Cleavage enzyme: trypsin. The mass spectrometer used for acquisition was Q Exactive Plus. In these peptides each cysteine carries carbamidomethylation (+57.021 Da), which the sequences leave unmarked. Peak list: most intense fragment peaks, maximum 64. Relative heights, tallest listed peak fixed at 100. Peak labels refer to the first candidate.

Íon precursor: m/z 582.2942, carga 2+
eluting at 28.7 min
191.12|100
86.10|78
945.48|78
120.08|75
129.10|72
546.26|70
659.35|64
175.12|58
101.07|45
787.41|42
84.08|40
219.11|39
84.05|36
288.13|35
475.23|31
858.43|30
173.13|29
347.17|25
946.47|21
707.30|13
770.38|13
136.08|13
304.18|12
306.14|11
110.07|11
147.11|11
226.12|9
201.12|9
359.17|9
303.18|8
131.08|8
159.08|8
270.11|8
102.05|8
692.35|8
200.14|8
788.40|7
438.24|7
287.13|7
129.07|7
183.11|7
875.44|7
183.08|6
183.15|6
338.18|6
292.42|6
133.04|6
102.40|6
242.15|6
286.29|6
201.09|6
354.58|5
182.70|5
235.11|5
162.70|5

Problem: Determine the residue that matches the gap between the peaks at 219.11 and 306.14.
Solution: The difference is 87.03, which corresponds to serine (S), residue mass 87.03.

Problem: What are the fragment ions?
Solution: y1 at 175.12, y3 at 347.17, y4 at 475.23, y5 at 546.26, y6 at 659.35, y7 at 787.41, y8 at 858.43, y9 at 945.48, b2 at 219.11, b3 at 306.14, y7-NH3 at 770.38, b3-H2O at 288.13, b4-H2O at 359.17, a2 at 191.12, SA-CO internal at 131.08, SA internal at 159.08, FS internal at 235.11, QL internal at 242.15, SAQ internal at 287.13, immonium Q-NH3 at 84.05, immonium L/I at 86.10, immonium Q at 101.07, immonium F at 120.08

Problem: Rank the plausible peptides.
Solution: AFSAQLAQGDR, 99%

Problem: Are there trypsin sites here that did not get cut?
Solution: Zero.

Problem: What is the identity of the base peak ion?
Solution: The m/z 191.12 peak is a2, meaning the first 2 residues (AF), charge 1+, minus CO.